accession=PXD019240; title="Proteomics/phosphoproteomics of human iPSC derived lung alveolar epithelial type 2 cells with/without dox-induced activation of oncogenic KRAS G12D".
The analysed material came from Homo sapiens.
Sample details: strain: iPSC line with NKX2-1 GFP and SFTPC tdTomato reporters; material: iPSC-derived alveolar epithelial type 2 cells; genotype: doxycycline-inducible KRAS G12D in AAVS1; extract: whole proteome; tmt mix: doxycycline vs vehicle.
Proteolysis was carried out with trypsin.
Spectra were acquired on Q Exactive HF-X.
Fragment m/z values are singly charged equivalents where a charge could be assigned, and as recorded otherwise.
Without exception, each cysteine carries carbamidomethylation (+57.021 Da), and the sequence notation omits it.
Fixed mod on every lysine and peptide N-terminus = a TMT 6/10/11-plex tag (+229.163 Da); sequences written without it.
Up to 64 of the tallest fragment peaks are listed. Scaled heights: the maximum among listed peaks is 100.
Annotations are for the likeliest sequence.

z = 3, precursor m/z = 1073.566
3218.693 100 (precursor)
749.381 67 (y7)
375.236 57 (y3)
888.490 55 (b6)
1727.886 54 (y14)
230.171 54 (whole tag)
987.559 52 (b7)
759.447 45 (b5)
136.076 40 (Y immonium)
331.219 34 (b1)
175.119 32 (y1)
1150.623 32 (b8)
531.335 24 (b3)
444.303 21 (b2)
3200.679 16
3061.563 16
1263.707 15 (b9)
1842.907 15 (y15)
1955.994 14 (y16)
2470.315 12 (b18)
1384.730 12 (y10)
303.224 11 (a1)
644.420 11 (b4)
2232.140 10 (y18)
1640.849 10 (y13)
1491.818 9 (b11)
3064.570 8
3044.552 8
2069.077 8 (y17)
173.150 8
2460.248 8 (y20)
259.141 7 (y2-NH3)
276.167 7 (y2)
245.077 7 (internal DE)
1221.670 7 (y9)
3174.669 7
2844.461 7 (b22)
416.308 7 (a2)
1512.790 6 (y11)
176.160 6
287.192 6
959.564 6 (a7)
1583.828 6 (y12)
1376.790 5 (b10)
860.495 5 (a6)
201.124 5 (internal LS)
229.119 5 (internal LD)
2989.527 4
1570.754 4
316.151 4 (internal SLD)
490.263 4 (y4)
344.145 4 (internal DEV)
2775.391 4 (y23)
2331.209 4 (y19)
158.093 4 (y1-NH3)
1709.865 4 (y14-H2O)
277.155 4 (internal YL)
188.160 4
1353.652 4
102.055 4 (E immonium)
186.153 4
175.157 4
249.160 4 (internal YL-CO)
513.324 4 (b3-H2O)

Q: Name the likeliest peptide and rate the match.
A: TLSLDEVYLIDSGAQYKDGTTDVTR
Reliability: 99%

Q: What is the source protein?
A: Xaa-Pro aminopeptidase 1 (XPNPEP1, Q9NQW7), residues 405 to 429.